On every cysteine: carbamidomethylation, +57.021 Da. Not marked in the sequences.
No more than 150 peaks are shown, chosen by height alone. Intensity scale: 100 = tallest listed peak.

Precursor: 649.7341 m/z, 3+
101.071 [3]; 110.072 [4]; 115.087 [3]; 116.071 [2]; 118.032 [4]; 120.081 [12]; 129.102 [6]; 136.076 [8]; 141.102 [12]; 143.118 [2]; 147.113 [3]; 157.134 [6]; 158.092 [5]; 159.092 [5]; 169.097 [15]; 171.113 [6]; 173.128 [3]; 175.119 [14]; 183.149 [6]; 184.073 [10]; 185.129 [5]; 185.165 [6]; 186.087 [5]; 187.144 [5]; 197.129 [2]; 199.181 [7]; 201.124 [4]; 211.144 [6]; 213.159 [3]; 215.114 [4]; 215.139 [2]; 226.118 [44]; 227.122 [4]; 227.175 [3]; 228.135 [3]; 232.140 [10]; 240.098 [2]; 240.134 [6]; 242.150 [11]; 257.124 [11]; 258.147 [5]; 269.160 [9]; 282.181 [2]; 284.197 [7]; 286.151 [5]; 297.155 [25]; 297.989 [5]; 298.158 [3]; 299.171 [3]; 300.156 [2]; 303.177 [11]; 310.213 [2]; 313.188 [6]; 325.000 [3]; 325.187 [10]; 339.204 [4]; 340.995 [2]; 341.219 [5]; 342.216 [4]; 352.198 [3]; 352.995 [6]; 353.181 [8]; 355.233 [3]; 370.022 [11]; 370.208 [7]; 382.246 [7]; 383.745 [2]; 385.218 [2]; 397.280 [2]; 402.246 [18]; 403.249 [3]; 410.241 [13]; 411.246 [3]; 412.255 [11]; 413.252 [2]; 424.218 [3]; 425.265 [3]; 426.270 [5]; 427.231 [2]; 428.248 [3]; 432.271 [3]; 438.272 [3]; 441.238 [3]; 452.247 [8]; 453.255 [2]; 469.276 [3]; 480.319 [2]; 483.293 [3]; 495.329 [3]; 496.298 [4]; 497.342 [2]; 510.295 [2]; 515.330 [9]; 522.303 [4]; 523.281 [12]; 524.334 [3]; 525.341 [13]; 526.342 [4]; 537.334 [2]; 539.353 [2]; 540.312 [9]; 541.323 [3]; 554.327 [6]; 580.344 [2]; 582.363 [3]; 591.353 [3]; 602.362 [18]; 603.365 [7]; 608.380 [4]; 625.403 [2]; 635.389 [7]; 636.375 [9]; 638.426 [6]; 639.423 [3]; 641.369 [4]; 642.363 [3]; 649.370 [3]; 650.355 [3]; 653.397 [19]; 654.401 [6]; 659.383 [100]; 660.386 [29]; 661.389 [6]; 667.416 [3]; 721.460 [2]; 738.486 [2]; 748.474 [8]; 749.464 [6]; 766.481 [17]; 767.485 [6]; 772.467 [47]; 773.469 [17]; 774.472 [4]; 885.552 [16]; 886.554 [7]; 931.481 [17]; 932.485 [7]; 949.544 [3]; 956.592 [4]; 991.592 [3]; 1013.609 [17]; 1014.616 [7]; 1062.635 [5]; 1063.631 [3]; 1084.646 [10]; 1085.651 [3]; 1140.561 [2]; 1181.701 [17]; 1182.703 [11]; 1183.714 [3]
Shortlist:
- QGAIVALLPAGALLGSLVAGR | very likely
Modifications: none | Molecular formula: C88H155N25O24 | Calculated mass: 1946.1677 Da | Precursor error: +6.6 ppm | Intensity explained: 73% | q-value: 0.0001 | Neutral mass: 1946.180 Da | Order not fixed by the main ion series: Q1-G2
Identified fragments: 101.07 (a1+) | 141.10 (internal PA-CO) | 143.12 (internal VA-CO) | 157.13 (internal AI-CO) | 158.09 (a2+) | 169.10 (internal PA) | 171.11 (internal VA) | 173.13 (internal SL-CO) | 175.12 (y1+) | 183.15 (internal LP-CO) | 185.13 (internal AI) | 185.17 (internal IV-CO) | 186.09 (b2+) | 199.18 (internal LL-CO) | 201.12 (internal SL) | 211.14 (internal LP) | 213.16 (internal IV) | 215.11 (y2-NH3+) | 226.12 (internal PAG) | 227.12 (internal PAG M+1) | 227.18 (internal LL) | 228.14 (internal VAG) | 232.14 (y2+) | 240.10 (b3-NH3+) | 240.13 (internal LGS-H2O) | 242.15 (internal GAI) | 257.12 (b3+) | 258.15 (internal LGS) | 282.18 (internal LPA) | 284.20 (internal AIV) | 286.15 (y3-NH3+) | 297.16 (internal PAGA) | 298.16 (internal PAGA M+1) | 303.18 (y3+) | 313.19 (internal AGAL) | 339.20 (internal LPAG) | 341.22 (internal GAIV) | 342.22 (a4+) | 352.20 (b4-H2O+) | 353.18 (b4-NH3+) | 355.23 (internal AIVA) | 370.21 (b4+) | 385.22 (y4-NH3+) | 397.28 (internal IVAL) | 402.25 (y4+) | 403.25 (y4+ M+1) | 410.24 (internal PAGAL) | 411.25 (internal PAGAL M+1) | 452.25 (b5-NH3+) | 469.28 (b5+) | 515.33 (y5+) | 522.30 (b6-H2O+) | 540.31 (b6+) | 591.35 (y13++) | 602.36 (y6+) | 603.37 (y6+ M+1) | 625.40 (a7+) | 635.39 (b7-H2O+) | 636.38 (b7-NH3+) | 641.37 (y7-H2O+) | 653.40 (b7+) | 654.40 (b7+ M+1) | 659.38 (y7+) | 660.39 (y7+ M+1) | 661.39 (y7+ M+2) | 738.49 (a8+) | 748.47 (b8-H2O+) | 766.48 (b8+) | 767.49 (b8+ M+1) | 772.47 (y8+) | 773.47 (y8+ M+1) | 774.47 (y8+ M+2) | 885.55 (y9+) | 886.55 (y9+ M+1) | 956.59 (y10+) | 991.59 (b11+) | 1013.61 (y11+) | 1014.62 (y11+ M+1) | 1062.64 (b12+) | 1063.63 (b12+ M+1) | 1084.65 (y12+) | 1085.65 (y12+ M+1) | 1181.70 (y13+) | 1182.70 (y13+ M+1) | 1183.71 (y13+ M+2)

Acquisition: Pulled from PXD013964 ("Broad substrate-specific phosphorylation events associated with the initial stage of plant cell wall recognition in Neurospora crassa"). Species sampled: Neurospora crassa. Sample details: strain: FGSC 2489; genotype: wild type; medium: Vogel's salts, pre-grown on 2% sucrose; treatment: glucomannodextrins; dose: 2 mM; time: 2 minute. The digestion used trypsin. Instrument = Q Exactive.